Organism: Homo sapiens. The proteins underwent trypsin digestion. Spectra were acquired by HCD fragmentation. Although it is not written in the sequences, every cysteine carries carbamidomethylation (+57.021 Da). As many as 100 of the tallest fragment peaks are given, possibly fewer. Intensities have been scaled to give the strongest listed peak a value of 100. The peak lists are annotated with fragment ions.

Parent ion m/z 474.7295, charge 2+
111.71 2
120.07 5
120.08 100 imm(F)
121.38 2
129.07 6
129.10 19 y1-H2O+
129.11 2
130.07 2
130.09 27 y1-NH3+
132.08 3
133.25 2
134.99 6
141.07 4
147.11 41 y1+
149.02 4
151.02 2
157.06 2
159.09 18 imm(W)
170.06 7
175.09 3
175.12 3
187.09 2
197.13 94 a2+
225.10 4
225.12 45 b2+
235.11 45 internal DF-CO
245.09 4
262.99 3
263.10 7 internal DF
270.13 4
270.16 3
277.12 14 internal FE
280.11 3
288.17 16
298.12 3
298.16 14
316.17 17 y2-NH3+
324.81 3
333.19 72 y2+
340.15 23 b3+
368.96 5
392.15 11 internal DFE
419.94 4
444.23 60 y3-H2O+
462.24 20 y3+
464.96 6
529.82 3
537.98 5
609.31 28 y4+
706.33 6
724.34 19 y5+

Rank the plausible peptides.
[Gln->pyro-Glu]-QLDFEWK
Conf.: 99%

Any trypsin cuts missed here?
No, none.

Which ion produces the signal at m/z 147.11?
Peak m/z 147.11 -> y1+: the last residue (K), charge 1+.